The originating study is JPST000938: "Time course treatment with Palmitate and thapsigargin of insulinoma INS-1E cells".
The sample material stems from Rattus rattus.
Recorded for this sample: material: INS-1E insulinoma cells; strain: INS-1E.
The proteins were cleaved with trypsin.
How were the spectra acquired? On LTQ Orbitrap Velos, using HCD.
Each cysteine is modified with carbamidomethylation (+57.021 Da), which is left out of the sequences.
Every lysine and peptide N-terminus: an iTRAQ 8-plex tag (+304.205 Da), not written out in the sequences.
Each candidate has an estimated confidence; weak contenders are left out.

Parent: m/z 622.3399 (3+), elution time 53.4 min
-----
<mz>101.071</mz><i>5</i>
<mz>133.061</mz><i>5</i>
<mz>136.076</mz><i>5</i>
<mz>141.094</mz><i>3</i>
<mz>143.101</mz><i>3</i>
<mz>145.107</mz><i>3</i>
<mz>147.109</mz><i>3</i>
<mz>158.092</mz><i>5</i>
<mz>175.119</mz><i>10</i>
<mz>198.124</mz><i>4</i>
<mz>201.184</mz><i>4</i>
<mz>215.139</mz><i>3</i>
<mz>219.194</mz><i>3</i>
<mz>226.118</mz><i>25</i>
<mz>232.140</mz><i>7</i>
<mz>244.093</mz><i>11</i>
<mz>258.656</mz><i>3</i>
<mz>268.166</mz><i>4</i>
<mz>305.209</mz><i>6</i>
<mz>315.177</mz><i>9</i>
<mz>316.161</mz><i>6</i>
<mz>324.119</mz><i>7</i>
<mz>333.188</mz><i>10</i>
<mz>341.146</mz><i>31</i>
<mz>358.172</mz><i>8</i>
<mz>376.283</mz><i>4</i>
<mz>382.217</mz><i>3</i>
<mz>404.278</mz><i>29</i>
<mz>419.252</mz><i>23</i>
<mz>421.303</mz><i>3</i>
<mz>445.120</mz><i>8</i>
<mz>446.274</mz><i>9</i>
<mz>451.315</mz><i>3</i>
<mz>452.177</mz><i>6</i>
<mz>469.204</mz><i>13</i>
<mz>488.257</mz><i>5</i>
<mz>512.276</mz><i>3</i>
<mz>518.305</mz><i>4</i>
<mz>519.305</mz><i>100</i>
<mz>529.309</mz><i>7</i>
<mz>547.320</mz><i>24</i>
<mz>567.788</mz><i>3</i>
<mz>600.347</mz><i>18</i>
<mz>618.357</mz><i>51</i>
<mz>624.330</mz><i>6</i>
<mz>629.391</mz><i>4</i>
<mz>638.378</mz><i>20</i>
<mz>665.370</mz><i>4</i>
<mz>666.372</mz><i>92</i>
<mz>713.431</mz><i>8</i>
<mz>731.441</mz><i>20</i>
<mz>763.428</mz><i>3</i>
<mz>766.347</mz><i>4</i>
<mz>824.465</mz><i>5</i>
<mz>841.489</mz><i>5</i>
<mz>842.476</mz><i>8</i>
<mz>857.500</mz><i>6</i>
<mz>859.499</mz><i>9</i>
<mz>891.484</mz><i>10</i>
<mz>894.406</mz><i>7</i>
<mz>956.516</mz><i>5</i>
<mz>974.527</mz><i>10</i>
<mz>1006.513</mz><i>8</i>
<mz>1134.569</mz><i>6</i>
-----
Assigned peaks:
imm(Q): 101.071
y1-NH3: 158.092
y1: 175.119
internal PQ-CO: 198.124
internal TL: 215.139
internal PQ: 226.118
y2: 232.140
internal QD: 244.093
intact tag: 305.209
y3-H2O: 315.177
y3-NH3: 316.161
y3: 333.188
internal PQD: 341.146
a1: 376.283
b1: 404.278
y4: 446.274
internal PQDQ: 469.204
b2: 519.305
y5-H2O: 529.309
y5: 547.320
y6-H2O: 600.347
y6: 618.357
a3: 638.378
b3: 666.372
y7-H2O: 713.431
y7: 731.441
b4: 763.428
y8-H2O: 841.489
y8-NH3: 842.476
y8: 859.499
b5: 891.484
y9-H2O: 956.516
y9: 974.527
b6: 1006.513
b7: 1134.569
Top candidate: VDFPQDQLATLTGR (prob. 99%)
Modified residues: only the fixed ones; Precursor error: -1.0 ppm; Matched intensity: 80%; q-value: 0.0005; Stretches of unproven order: none